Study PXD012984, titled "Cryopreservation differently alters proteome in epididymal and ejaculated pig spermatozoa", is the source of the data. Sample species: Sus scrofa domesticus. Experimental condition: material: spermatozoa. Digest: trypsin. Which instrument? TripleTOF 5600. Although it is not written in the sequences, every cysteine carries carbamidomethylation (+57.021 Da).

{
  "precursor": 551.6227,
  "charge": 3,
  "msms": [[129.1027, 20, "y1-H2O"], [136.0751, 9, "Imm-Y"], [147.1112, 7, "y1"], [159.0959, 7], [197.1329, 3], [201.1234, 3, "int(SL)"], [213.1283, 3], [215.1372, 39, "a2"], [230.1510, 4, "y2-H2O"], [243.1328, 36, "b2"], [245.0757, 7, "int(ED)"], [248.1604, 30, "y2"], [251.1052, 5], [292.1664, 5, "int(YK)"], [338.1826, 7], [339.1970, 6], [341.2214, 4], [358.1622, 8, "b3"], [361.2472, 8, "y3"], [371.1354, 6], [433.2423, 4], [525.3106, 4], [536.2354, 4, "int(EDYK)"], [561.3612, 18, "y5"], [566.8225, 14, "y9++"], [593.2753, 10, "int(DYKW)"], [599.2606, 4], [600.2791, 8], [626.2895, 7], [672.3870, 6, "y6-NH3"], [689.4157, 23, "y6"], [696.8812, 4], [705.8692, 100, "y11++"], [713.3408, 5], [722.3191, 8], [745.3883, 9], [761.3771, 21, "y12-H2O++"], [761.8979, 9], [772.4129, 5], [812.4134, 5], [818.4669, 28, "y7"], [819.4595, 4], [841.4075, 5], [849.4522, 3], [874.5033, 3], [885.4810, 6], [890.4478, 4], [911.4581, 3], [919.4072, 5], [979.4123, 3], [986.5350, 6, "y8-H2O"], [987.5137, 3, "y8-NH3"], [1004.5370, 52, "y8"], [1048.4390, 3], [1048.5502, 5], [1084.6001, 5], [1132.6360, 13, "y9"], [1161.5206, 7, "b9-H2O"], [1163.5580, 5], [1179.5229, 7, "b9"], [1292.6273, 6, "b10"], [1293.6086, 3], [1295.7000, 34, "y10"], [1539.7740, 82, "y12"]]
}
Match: IEDYKWEQSLITK
Estimated confidence: 99%
Alternatives: none
Mods: none
Chemical formula: C76H117N17O24
Precursor error: +0.3 ppm
Share of listed intensity explained: 78%
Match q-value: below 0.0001
From protein: Beta-hexosaminidase subunit beta (HEXB, Q29548)
Location: 400-412
Neutral mass: 1651.846 Da